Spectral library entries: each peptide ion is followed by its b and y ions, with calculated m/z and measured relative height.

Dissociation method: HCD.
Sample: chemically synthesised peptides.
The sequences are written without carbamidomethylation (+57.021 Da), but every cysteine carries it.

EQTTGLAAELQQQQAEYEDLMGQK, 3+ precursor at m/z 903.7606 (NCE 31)
{147.113, 37} = y1
{258.108, 57} = b2
{275.171, 26} = y2
{332.193, 89} = y3
{359.156, 100} = b3
{463.233, 65} = y4
{517.225, 2} = b5
{576.317, 45} = y5
{630.309, 26} = b6
{691.344, 27} = y6
{701.346, 9} = b7
{772.384, 30} = b8
{820.387, 36} = y7
{848.386, 10} = y14 2+
{901.426, 32} = b9
{904.928, 19} = y15 2+
{983.450, 76} = y8
{1014.510, 7} = b10
{1112.493, 36} = y9
{1142.569, 5} = b11
{1183.530, 32} = y10
{1270.627, 19} = b12
{1311.589, 21} = y11
{1439.647, 14} = y12
{1567.706, 11} = y13
{1695.764, 3} = y14
{1726.824, 5} = b16

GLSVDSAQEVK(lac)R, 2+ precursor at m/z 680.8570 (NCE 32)
{171.113, 42} = b2
{175.119, 100} = y1
{258.145, 31} = b3
{357.213, 5} = b4
{401.725, 4} = y6 2+
{445.241, 1} = y7 2+
{472.240, 3} = b5
{474.303, 11} = y3
{502.754, 1} = y8 2+
{552.288, 4} = y9 2+
{559.272, 1} = b6
{593.801, 1} = b11 2+
{603.346, 15} = y4
{731.405, 40} = y5
{758.368, 5} = b8
{802.442, 15} = y6
{887.411, 10} = b9
{889.474, 37} = y7
{986.479, 9} = b10
{1004.501, 76} = y8
{1103.569, 10} = y9
{1186.595, 4} = b11
{1190.601, 11} = y10

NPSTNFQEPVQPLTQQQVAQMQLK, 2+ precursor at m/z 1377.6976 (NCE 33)
{147.113, 10} = y1
{212.103, 42} = b2
{260.197, 12} = y2
{299.135, 10} = b3
{388.255, 22} = y3
{400.183, 28} = b4
{514.226, 26} = b5
{519.296, 40} = y4
{647.354, 29} = y5
{661.294, 47} = b6
{718.392, 92} = y6
{789.353, 22} = b7
{817.460, 34} = y7
{918.395, 43} = b8
{945.519, 23} = y8
{1073.577, 25} = y9
{1114.516, 8} = b10
{1201.636, 17} = y10
{1242.575, 10} = b11
{1302.683, 30} = y11
{1512.820, 100} = y13
{1837.000, 28} = y16

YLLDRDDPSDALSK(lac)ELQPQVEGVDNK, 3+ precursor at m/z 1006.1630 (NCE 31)
{147.113, 22} = y1
{261.156, 15} = y2
{277.155, 4} = b2
{331.161, 3} = y6 2+
{376.183, 26} = y3
{475.251, 2} = y4
{493.251, 21} = y9 2+
{505.266, 1} = b4
{532.273, 24} = y5
{538.256, 1} = b9 2+
{595.770, 7} = b10 2+
{613.822, 2} = y11 2+
{631.288, 10} = b11 2+
{661.315, 31} = y6
{687.830, 3} = b12 2+
{760.384, 7} = y7
{776.394, 5} = b6
{778.402, 2} = y13 2+
{888.442, 17} = y8
{891.421, 24} = b7
{895.926, 14} = b15 2+
{952.468, 10} = b16 2+
{985.495, 100} = y9
{1075.505, 4} = b9
{1113.553, 11} = y10
{1129.053, 2} = b19 2+
{1190.532, 8} = b10
{1226.638, 13} = y11
{1261.570, 12} = b11
{1355.680, 11} = y12
{1374.654, 21} = b12
{1435.688, 2} = b25 2+
{1461.686, 12} = b13
{1790.844, 5} = b15
{1903.928, 1} = b16

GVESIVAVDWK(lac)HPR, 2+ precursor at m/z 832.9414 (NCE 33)
{157.097, 32} = b2
{175.119, 16} = y1
{272.172, 40} = y2
{286.140, 14} = b3
{373.172, 22} = b4
{409.231, 17} = y3
{486.256, 5} = b5
{505.264, 3} = y7 2+
{540.783, 4} = y8 2+
{585.324, 4} = b6
{590.317, 4} = y9 2+
{609.347, 10} = y4
{646.859, 1} = y10 2+
{656.361, 2} = b7
{690.375, 2} = y11 2+
{745.886, 1} = b13 2+
{795.426, 56} = y5
{910.453, 51} = y6
{1009.521, 45} = y7
{1080.558, 100} = y8
{1179.627, 97} = y9
{1292.711, 13} = y10
{1379.743, 12} = y11
{1393.711, 3} = b12
{1508.786, 5} = y12

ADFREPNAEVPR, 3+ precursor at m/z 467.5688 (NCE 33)
{136.589, 3} = y2 2+
{175.119, 54} = y1
{186.124, 3} = y3 2+
{187.071, 21} = b2
{272.172, 62} = y2
{310.145, 2} = b5 2+
{358.672, 3} = b6 2+
{371.240, 72} = y3
{415.693, 6} = b7 2+
{490.241, 8} = b4
{500.283, 51} = y4
{534.283, 10} = y9 2+
{571.320, 54} = y5
{607.817, 100} = y10 2+
{619.283, 22} = b5
{665.331, 38} = y11 2+
{685.363, 14} = y6
{716.336, 10} = b6
{782.416, 13} = y7
{830.379, 19} = b7
{901.416, 6} = b8
{911.458, 7} = y8
{1030.459, 4} = b9